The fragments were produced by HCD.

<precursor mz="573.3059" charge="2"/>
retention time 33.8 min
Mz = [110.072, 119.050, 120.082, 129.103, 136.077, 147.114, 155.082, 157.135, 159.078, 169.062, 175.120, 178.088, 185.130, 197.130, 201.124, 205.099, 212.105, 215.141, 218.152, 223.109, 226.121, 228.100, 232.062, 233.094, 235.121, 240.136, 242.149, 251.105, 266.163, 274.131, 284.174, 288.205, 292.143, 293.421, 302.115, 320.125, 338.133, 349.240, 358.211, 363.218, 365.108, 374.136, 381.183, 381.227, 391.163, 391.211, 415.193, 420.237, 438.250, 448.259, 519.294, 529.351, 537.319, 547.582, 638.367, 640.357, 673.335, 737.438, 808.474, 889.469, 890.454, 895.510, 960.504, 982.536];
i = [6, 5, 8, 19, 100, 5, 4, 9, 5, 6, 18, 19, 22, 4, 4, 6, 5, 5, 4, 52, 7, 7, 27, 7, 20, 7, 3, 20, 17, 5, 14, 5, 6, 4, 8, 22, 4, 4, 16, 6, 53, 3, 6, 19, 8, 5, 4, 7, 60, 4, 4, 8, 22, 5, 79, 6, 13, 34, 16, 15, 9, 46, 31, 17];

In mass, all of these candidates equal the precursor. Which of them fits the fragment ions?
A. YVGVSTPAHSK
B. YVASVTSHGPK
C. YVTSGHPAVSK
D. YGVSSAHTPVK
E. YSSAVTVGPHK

E, YSSAVTVGPHK. The counts of b and y ions that match are 2 for A, 3 for B, 3 for C, 2 for D and 12 for E.

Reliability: confident
Interpreted peaks: 110.072 [immonium H] | 129.103 [y1-H2O+] | 136.077 [immonium Y] | 147.114 [y1+] | 155.082 [internal GP] | 159.078 [internal SA] | 201.124 [internal VT] | 223.109 [a2+] | 233.094 [b2-H2O+] | 235.121 [internal PH] | 251.105 [b2+] | 266.163 [y2-H2O+] | 284.174 [y2+] | 292.143 [internal GPH] | 320.125 [b3-H2O+] | 363.218 [y3-H2O+] | 381.227 [y3+] | 391.163 [b4-H2O+] | 391.211 [internal VGPH] | 420.237 [y4-H2O+] | 438.250 [y4+] | 448.259 [y9++] | 537.319 [y5+] | 638.367 [y6+] | 737.438 [y7+] | 808.474 [y8+] | 895.510 [y9+] | 982.536 [y10+]